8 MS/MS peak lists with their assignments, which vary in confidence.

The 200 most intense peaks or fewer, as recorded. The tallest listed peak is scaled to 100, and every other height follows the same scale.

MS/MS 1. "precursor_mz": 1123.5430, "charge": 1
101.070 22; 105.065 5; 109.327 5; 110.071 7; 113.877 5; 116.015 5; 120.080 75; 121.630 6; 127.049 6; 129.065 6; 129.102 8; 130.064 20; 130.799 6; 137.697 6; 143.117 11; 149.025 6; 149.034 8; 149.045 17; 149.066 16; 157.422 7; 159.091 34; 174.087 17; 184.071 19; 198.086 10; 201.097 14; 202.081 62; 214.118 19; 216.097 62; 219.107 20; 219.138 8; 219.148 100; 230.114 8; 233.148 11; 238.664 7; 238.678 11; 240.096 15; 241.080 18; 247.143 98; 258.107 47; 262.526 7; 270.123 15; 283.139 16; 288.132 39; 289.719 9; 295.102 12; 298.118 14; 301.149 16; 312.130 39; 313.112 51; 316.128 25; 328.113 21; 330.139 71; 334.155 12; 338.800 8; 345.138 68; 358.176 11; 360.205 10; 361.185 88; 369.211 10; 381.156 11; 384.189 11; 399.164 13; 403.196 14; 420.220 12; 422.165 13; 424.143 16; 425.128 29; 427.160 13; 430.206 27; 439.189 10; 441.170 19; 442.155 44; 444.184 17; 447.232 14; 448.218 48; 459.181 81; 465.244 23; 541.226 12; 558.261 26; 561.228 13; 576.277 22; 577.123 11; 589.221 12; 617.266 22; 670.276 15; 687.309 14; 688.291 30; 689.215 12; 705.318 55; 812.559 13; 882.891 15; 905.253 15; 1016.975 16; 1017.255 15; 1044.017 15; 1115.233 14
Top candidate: FVNSQEWTL
ID confidence: 0.95
Alternatives: none
Molecular formula: C52H74N12O16; Order not fixed by the main ion series: F1-V2, T8-L9
Ion assignments: Q immonium 101.070; F immonium 120.080; W immonium 159.091; a2 219.148; y2 233.148; b2 247.143; VNS-18 internal 283.139; VNS internal 301.149; NSQ-18 internal 312.130; NSQ internal 330.139; SQE internal 345.138; b3 361.185; a4 420.220; b4-18 430.206; QEW internal 444.184; b4 448.218; NSQE internal 459.181; b5-18 558.261; b5 576.277; b6-18 687.309; b6-17 688.291; b6 705.318

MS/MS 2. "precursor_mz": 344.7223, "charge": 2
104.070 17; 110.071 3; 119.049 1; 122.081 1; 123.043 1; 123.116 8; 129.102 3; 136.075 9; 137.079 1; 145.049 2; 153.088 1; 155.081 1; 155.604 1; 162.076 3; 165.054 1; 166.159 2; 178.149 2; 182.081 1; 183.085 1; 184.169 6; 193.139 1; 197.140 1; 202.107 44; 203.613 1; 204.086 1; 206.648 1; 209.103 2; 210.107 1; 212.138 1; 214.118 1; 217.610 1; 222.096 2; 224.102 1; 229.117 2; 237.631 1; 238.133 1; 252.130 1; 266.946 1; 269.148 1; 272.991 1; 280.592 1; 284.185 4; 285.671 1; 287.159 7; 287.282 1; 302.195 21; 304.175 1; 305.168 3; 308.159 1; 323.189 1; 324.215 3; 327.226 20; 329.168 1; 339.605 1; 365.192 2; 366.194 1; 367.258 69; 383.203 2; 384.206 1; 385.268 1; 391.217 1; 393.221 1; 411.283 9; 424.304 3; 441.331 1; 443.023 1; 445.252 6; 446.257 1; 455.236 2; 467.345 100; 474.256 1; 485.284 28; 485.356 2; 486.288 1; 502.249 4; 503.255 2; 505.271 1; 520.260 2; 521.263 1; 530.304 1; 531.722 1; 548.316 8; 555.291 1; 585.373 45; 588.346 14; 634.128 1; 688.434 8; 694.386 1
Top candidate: no reliable match

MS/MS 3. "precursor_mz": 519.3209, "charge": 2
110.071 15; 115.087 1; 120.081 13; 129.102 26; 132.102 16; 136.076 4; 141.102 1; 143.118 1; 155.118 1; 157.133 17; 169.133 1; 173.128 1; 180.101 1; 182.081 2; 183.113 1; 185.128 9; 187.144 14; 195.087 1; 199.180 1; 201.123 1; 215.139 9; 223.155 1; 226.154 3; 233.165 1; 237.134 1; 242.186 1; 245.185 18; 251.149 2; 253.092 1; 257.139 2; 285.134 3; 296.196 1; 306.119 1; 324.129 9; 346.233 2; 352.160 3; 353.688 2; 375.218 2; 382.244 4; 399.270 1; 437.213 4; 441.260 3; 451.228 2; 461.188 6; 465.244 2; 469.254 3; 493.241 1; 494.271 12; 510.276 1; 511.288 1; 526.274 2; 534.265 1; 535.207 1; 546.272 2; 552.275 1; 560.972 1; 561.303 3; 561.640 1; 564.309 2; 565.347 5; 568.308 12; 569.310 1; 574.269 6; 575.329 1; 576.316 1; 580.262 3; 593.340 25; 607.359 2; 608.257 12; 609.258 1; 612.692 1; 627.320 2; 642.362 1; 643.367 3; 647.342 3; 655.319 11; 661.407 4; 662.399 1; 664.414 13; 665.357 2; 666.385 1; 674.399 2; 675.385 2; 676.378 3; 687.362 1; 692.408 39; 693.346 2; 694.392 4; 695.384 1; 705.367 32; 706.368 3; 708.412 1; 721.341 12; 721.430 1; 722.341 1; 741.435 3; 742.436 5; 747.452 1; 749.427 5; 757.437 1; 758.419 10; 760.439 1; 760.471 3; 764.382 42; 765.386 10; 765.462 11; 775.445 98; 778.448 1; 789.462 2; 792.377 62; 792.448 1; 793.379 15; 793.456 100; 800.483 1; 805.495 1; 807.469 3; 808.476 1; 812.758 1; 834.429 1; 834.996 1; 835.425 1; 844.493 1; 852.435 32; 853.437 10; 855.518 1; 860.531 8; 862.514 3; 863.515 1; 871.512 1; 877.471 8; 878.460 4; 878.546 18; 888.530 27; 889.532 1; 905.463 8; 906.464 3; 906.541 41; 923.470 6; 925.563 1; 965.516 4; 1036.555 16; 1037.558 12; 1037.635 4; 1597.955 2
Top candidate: KLDHVVTII
ID confidence: 0.85
Alternatives: KHLDVVTLL [0.05]
Molecular formula: C48H84N12O13; From protein: Protein arginine N-methyltransferase 1 (PRMT1, Q99873); Residues: 134-142; Order not fixed by the main ion series: K1-L2, D3-H4
Ion assignments (first sequence): H immonium 110.071; y1 132.102; VT-28 internal 173.128; VT-18 internal 183.113; TI-28 internal 187.144; VT internal 201.123; TI internal 215.139; HV internal 237.134; b2 242.186; y2 245.185; DH internal 253.092; y3 346.233; DHV internal 352.160; DHVV internal 451.228; LDHV internal 465.244; b4 494.271; a5 565.347; b5-18 575.329; b5-17 576.316; b5 593.340; a6 664.414; b6-18 674.399; b6-17 675.385; b6 692.408; a7 765.462; b7-18 775.445; y7-18 778.448; b7 793.456; a8 878.546; b8-18 888.530; b8-18 13C 889.532; b8 906.541; p 1037.635

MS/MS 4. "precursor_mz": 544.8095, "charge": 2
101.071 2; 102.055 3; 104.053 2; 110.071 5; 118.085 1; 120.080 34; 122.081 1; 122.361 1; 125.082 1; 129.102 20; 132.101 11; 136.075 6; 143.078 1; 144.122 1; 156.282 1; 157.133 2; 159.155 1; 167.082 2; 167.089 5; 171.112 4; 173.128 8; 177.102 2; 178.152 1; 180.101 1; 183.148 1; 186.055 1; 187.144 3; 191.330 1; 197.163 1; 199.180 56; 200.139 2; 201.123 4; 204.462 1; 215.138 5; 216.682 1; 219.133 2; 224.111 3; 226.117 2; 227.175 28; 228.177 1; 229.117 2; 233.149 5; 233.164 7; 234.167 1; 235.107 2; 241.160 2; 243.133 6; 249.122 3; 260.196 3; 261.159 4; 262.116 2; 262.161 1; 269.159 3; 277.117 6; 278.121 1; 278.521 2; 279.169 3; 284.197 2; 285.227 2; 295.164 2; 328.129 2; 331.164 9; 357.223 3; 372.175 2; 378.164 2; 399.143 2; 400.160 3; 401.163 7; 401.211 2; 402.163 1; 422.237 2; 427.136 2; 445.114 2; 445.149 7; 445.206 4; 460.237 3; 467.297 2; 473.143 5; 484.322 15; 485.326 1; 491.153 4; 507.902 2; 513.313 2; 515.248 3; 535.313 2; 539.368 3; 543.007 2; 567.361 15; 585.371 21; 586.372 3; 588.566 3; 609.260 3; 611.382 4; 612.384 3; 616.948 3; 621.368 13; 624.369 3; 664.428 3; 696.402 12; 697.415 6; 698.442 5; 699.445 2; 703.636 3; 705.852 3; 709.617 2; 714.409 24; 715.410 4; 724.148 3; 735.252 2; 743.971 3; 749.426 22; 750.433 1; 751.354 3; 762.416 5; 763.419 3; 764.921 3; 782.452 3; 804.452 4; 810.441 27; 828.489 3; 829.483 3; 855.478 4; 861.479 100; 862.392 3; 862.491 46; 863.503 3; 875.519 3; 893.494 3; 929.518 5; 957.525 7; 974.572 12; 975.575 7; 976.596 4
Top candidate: unknown

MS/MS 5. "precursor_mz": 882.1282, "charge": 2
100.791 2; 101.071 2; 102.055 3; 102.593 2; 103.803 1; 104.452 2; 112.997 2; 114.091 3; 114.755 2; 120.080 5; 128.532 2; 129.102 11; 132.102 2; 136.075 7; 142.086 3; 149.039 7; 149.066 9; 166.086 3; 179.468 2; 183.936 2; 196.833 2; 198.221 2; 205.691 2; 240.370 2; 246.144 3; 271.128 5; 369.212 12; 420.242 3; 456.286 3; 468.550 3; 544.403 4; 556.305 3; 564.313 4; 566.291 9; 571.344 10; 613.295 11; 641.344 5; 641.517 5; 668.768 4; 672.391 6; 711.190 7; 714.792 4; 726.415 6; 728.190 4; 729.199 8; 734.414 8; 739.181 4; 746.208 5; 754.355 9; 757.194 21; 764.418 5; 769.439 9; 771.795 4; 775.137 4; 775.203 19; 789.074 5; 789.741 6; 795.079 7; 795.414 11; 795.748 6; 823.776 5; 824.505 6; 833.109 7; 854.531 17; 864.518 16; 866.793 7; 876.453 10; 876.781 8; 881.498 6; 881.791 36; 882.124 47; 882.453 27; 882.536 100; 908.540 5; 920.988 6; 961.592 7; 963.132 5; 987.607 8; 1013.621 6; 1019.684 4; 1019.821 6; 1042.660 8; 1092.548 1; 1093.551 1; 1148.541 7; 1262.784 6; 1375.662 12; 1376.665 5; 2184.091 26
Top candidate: no reliable match

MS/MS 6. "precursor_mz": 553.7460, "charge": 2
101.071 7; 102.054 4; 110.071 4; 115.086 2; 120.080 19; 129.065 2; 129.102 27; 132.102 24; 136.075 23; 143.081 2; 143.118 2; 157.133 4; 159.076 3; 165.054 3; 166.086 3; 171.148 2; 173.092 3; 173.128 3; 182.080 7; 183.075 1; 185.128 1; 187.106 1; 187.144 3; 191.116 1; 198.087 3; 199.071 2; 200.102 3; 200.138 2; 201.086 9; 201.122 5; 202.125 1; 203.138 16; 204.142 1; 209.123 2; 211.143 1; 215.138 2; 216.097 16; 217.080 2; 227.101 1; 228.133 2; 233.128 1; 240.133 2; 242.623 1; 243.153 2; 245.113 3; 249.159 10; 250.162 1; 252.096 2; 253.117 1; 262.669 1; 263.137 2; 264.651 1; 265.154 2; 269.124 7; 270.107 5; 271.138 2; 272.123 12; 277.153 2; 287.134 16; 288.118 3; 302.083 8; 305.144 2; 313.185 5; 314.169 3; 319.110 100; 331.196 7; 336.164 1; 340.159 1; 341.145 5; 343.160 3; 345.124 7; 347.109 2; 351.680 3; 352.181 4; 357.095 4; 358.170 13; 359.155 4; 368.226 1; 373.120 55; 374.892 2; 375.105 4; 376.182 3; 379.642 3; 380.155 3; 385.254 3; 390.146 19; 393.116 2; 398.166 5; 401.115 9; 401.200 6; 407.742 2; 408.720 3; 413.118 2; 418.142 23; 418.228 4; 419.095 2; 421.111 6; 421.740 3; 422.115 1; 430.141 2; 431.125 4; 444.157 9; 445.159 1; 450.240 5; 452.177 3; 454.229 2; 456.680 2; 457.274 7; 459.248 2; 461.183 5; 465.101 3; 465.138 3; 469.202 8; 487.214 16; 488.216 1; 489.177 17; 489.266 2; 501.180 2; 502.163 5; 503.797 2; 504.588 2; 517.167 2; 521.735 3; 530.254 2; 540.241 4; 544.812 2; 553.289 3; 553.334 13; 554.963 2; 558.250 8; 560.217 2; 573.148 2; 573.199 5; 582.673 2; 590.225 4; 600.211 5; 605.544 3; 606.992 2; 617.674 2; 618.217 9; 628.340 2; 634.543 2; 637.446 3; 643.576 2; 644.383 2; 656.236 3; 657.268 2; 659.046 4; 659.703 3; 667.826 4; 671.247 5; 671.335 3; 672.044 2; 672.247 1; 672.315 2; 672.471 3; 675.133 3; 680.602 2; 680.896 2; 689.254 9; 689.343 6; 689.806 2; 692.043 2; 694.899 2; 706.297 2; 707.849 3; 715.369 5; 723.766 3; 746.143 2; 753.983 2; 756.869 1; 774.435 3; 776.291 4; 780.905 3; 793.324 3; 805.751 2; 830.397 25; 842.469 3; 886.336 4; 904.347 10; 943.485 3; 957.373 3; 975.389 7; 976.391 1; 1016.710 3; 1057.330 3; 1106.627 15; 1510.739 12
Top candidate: not identified

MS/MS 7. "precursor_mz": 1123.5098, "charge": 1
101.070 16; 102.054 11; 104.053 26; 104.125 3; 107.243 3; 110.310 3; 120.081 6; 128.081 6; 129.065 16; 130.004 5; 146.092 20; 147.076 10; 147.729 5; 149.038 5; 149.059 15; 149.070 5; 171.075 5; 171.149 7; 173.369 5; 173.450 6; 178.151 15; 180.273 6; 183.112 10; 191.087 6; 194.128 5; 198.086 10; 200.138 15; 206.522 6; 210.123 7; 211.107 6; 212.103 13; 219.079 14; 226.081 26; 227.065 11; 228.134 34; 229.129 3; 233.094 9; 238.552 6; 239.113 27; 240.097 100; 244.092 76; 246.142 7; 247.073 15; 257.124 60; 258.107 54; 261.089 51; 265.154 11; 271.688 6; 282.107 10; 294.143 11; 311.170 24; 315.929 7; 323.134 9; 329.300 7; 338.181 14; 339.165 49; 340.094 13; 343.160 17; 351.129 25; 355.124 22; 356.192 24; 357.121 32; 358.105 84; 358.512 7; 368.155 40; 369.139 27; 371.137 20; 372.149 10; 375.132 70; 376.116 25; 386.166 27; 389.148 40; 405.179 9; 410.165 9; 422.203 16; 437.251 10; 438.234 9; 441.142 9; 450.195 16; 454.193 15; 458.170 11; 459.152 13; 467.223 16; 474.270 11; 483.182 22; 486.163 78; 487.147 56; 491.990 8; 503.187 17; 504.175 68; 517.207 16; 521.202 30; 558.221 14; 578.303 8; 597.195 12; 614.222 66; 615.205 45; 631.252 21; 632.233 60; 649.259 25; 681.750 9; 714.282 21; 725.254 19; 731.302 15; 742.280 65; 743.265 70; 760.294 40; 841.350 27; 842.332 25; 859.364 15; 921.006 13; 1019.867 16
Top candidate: QDMEQQVVF
ID confidence: 0.98
Alternatives: none
Molecular formula: C48H74N12O17S; From protein: Interleukin-1 beta (IL1B, P01584); Residues: 150-158; Order not fixed by the main ion series: Q1-D2, V8-F9
Ion assignments: a1 101.070; E immonium 102.054; M immonium 104.053; F immonium 120.081; b2 244.092; y2 265.154; QQV internal 356.192; DME-18 internal 358.105; EQQ-18 internal 368.155; MEQ-18 internal 371.137; b3 375.132; DME internal 376.116; EQQ internal 386.166; MEQ internal 389.148; y4-18 474.270; b4-18 486.163; b4-17 487.147; b4 504.175; MEQQ internal 517.207; b5-18 614.222; b5-17 615.205; b5 632.233; b6-18 742.280; b6-17 743.265; b6 760.294; b7-18 841.350; b7-17 842.332; b7 859.364

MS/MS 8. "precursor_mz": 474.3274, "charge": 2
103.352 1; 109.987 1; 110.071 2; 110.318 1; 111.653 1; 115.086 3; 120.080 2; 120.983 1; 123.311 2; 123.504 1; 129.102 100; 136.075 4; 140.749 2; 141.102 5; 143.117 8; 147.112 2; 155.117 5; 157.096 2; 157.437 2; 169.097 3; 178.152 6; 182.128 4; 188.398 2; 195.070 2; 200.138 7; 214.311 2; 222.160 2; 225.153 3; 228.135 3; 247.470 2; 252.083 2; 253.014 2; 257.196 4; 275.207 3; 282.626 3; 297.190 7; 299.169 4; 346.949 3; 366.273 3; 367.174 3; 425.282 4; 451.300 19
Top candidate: not identified

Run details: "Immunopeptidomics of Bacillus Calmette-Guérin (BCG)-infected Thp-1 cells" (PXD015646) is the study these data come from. Which protease was used? None; the peptides were measured undigested. Note that the instrument was Orbitrap Fusion Lumos.